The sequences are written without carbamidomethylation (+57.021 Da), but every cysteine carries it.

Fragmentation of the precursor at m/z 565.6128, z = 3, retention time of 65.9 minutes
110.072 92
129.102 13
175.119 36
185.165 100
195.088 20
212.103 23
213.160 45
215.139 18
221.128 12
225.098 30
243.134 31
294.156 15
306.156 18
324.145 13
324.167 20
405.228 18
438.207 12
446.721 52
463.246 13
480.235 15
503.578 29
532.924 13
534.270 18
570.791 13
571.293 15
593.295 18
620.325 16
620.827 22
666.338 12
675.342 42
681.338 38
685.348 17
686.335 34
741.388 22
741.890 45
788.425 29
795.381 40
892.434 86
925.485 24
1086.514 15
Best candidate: VSHWVGHPNFEMVR (99%)
Modified residues: none
Chemical formula: C77H111N23O19S
Mass error: +1.1 ppm
Matched intensity: 57%
Cleavages seen: 11 of 13
Measured neutral mass: 1693.817 Da
Peptide ends: one end was not made by the enzyme
Residues whose order the peaks leave open: V1-S2, M12-V13
Annotated peaks: 110.072 immonium H | 892.434 y_7 | 446.721 y_7^2+ | 795.381 y_6 | 681.338 y_5 | 175.119 y_1 | 686.335 y_11^2+ | 225.098 internal SH | 503.578 y_12^3+ | 212.103 internal PN | 195.088 internal GH | 324.167 b_3 | 534.270 y_4 | 306.156 b_3-H2O | 405.228 y_3 | 593.295 y_10^2+ | 480.235 internal HWVG | 294.156 internal VGH | 1086.514 y_9 | 324.145 internal HW | 438.207 y_7-NH3^2+ | 666.338 b_6

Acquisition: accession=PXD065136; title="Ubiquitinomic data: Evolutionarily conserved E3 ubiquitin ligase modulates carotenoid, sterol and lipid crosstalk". Origin (species): Phaffia rhodozyma. Conditions of this sample: strain: CBS 6938; material: cells; time: 12 h culture; extract: K-ε-GG ubiquitin remnant peptide enrichment. Cleaved with trypsin. The measurements used Q Exactive HF-X as the mass spectrometer and HCD for fragmentation.